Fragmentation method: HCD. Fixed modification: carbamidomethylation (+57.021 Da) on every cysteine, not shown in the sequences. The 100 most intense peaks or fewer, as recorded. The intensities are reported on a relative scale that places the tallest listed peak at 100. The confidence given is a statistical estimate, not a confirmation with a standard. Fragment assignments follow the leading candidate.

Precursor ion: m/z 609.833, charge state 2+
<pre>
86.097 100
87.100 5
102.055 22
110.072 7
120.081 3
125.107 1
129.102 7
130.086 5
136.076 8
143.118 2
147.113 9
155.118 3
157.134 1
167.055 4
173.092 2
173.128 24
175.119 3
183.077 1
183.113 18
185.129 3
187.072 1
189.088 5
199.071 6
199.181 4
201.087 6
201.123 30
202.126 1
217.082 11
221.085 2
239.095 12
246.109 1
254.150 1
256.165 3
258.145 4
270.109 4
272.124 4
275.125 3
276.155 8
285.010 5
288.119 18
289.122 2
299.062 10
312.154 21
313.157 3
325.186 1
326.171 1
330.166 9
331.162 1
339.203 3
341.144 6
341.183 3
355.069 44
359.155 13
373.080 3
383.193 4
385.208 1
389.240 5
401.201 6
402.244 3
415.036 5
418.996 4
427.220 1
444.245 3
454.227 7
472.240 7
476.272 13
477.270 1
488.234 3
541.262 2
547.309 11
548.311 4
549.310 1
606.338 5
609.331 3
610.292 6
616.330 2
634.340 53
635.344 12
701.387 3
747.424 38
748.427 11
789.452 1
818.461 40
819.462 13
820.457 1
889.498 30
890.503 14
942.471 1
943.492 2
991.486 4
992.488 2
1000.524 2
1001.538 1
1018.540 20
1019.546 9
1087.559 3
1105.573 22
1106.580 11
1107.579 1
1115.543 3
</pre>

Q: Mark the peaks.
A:
y1 +K 147.113
y2 +E 276.155
y3 +L 389.240
y4 +S 476.272
y5 +A 547.309
y6 +S 634.340
y7 +I 747.424
y8 +A 818.461
y9 +A 889.498
y10 +E 1018.540
y11 +S 1105.573
b2 +LS 201.123
b3 +E 330.166
b4 +A 401.201
b5 +A 472.240
y1-H2O 129.102
y1-NH3 130.086
y2-H2O 258.145
y6-H2O 616.330
y10-H2O 1000.524
y11-H2O 1087.559
b2-H2O 183.113
b3-H2O 312.154
b4-H2O 383.193
b5-H2O 454.227
a2 173.128
a5 444.245
int. AI-CO 157.134
int. EA-CO 173.092
int. EA-H2O 183.077
int. AI 185.129
int. SE-CO 189.088
int. SE-H2O 199.071
int. EA 201.087
int. SE 217.082
int. SAS 246.109
int. AAI 256.165
int. SEA-H2O 270.109
int. EAA 272.124
int. SEA 288.119
int. SEAA 359.155
int. EAAI 385.208
imm(L/I) 86.097
imm(E) 102.055
imm(L/I) 13C 87.100
b2 13C 202.126
int. SEA 13C 289.122
b3-H2O 13C 313.157
y5 13C 548.311
y5 13C2 549.310
y6 13C 635.344
y7 13C 748.427
y8 13C 819.462
y9 13C 890.503
y10 13C 1019.546
y11 13C 1106.580
y11 13C2 1107.579

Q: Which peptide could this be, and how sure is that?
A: {"LSEAAISASLEK": "99%"}

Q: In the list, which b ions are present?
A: b2, b3, b4 and b5.